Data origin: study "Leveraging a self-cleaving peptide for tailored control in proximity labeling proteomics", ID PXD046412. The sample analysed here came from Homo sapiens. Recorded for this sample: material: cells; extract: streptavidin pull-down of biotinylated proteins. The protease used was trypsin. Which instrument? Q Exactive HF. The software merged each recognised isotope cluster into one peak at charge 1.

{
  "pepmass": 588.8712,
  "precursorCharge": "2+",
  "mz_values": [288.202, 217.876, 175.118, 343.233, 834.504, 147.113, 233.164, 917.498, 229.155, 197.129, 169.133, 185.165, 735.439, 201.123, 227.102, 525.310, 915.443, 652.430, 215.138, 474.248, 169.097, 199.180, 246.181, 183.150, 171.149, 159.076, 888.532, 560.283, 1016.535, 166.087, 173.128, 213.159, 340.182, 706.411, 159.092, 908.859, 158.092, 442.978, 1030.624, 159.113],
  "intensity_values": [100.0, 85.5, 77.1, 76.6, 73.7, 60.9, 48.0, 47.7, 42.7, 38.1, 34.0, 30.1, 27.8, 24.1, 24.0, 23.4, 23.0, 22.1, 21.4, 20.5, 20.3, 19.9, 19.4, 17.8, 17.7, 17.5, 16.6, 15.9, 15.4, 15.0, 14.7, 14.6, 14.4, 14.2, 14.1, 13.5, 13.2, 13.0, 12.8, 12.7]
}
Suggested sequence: KGPELPLVPVK
Confidence: very high, 99%
PTMs: none
Chemical formula: C56H97N13O14
Theoretical neutral mass: 1175.7278 Da
Precursor error: +0.0 ppm
Bond coverage: 5 of 10
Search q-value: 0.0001
Organism: Homo sapiens
Order taken from the database: K1-L5, P6-L7
Assignments: 343.233 -> y(3)+, 834.504 -> b(8)+, 147.113 -> y(1)+, 229.155 -> y(2)-NH3+, 735.439 -> b(7)+, 525.310 -> b(5)+, 652.430 -> y(6)+, 169.097 -> b(2)-NH3+, 246.181 -> y(2)+, 1030.624 -> b(10)+